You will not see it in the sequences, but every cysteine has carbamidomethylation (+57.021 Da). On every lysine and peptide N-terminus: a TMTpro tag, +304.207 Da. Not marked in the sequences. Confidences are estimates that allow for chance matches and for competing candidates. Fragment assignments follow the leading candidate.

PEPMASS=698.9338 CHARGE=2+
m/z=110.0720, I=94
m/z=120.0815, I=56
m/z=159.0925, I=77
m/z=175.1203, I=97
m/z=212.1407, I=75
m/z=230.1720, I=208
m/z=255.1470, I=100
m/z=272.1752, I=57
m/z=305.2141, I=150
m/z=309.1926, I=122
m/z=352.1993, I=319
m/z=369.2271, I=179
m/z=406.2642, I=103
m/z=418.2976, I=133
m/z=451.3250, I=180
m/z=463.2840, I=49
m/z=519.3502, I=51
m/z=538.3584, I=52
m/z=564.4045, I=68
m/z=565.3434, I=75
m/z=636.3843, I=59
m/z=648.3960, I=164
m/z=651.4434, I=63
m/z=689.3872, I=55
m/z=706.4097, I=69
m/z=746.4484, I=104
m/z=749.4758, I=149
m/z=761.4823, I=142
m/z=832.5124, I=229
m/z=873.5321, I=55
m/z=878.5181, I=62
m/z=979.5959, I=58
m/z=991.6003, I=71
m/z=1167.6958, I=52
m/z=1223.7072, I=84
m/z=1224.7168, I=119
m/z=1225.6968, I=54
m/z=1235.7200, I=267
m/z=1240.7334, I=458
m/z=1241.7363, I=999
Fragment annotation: 175.1203 = y1 +R; 272.1752 = y2 +P; 369.2271 = y3 +P; 565.3434 = y5 +PV; 636.3843 = y6 +A; 749.4758 = y7 +L; 878.5181 = y8 +E; 991.6003 = y9 +L; 406.2642 = b1 +T; 519.3502 = b2 +L; 648.3960 = b3 +E; 761.4823 = b4 +L; 832.5124 = b5 +A; 255.1470 = y2-NH3; 352.1993 = y3-NH3; 305.2141 = tag ion
Likeliest peptide: TLELAPVPPR
Est. probability: 99%
Not ruled out: nothing close
Elemental formula: C58[13C]7H110N14[15N]2O17
Precursor error: +8.6 ppm
Share of listed intensity explained: 36%
Bonds covered: 8 of 9
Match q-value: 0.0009
Protein: Disks large-associated protein 3 (Dlgap3, Q6PFD5)
Organism: Mus musculus
Measured neutral mass: 1395.853 Da

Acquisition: Sampled organism(s): Mus musculus. Experimental condition: material: medial prefrontal cortex. Digest: trypsin. Instrument used: Orbitrap Fusion Lumos.